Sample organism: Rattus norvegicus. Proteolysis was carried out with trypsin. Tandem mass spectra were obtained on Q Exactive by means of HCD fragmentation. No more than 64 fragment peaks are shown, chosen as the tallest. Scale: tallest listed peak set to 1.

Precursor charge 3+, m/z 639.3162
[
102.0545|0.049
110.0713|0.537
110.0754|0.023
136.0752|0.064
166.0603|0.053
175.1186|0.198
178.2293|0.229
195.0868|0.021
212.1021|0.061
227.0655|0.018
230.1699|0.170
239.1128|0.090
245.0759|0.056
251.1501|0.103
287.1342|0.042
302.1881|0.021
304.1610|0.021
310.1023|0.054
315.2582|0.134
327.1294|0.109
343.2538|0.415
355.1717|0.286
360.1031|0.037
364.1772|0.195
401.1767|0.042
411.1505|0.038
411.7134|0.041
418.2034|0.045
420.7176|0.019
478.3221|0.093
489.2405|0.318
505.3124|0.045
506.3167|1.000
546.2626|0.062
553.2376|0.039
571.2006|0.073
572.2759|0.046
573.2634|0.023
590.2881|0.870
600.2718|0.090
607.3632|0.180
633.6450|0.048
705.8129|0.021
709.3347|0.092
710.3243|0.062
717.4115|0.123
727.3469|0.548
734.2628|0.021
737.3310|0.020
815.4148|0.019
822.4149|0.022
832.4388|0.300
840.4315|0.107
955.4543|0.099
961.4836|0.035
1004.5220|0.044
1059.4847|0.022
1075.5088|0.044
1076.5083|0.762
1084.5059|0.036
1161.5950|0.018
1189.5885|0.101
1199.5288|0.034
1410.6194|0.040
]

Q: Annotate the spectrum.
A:
y1 +R	175.1186
y2 +E	304.1610
y3 +N	418.2034
y4 +A	489.2405
y5 +T	590.2881
y6 +H	727.3469
y6++	364.1772
y7 +I	840.4315
y7++	420.7176
y8 +D	955.4543
y9 +E	1084.5059
y10 +D	1199.5288
y10++	600.2718
y12 +PN	1410.6194
y12++	705.8129
b1 +(tmt)-L	343.2538
b2 +Y	506.3167
b4 +PN	717.4115
b5 +D	832.4388
b6 +E	961.4836
b7 +D	1076.5083
b8 +I	1189.5885
y2-NH3	287.1342
y3-NH3	401.1767
y5-H2O	572.2759
y5-NH3	573.2634
y6-H2O	709.3347
y6-NH3	710.3243
y6-H2O++	355.1717
y7-H2O	822.4149
y7-H2O++	411.7134
b5-NH3	815.4148
b7-NH3	1059.4847
a1	315.2582
a2	478.3221
a8	1161.5950
p-NH3+++	633.6450
internal PN	212.1021
internal DE-H2O	227.0655
internal HT	239.1128
internal DE	245.0759
internal IH	251.1501
internal PND	327.1294
internal DED	360.1031
internal PNDED	571.2006
Imm-E	102.0545
Imm-H	110.0713
Imm-Y	136.0752
cleaved tag	230.1699

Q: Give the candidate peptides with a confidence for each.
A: (tmt)-LYPNDEDIHTANER, 99%

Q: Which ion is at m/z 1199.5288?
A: The ion observed at m/z 1199.5288 is y10. It represents the last 10 residues (DEDIHTANER), charge 1+.

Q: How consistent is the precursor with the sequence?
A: Calc. m/z 639.3164, error -0.4 ppm.

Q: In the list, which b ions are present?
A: b1, b2, b4, b5, b6, b7 and b8.